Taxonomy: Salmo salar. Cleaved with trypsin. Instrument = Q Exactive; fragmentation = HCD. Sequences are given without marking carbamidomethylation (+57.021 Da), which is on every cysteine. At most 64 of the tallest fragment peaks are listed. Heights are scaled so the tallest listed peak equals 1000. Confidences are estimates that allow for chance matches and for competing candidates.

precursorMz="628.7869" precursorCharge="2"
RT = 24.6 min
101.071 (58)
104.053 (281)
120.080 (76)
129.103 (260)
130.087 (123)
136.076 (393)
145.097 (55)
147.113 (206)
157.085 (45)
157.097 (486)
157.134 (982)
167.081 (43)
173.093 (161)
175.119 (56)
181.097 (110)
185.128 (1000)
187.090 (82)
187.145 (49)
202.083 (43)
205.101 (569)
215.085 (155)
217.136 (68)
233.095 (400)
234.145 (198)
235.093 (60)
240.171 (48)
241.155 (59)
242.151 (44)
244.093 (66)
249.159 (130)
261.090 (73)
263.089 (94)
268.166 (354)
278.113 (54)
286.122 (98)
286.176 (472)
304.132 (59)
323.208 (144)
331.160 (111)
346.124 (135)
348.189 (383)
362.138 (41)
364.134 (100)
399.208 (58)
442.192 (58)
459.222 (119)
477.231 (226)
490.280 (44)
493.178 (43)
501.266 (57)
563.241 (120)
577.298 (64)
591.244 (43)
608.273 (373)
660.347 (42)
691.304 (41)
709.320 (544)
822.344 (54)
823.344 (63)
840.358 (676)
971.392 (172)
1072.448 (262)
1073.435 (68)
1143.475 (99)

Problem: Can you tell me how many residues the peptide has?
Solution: Its length is 11 residues.

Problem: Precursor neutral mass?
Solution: Evaluating 2 × (m/z − 1.00728) gives 1255.559 Da.

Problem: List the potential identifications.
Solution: IATMMTMENSK
ID confidence: very high, 99%
Not ruled out: none close

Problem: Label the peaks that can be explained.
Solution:
mz,ion
104.053,imm. M
129.103,y1-H2O
130.087,y1-NH3
145.097,internal-AT-CO
147.113,y1
157.134,a2
173.093,internal-AT
185.128,b2
202.083,internal-NS
205.101,internal-TM-CO
215.085,internal-TM-H2O
233.095,internal-TM
234.145,y2
235.093,internal-MM-CO
244.093,internal-EN
261.090,internal-ME
263.089,internal-MM
268.166,b3-H2O
286.122,internal-ATM-H2O
286.176,b3
304.132,internal-ATM
331.160,y3-NH3
346.124,internal-TMM-H2O
348.189,y3
362.138,internal-TME
364.134,internal-TMM
399.208,b4-H2O
459.222,y4-H2O
477.231,y4
493.178,internal-MTME
563.241,y10-H2O++
591.244,y5-NH3
608.273,y5
691.304,y6-H2O
709.320,y6
822.344,y7-H2O
840.358,y7
971.392,y8
1072.448,y9

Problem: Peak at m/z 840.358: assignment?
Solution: The ion observed at m/z 840.358 is y7. It represents the last 7 residues (MTMENSK), charge 1+.

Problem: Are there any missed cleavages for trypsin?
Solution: Missed sites: 0.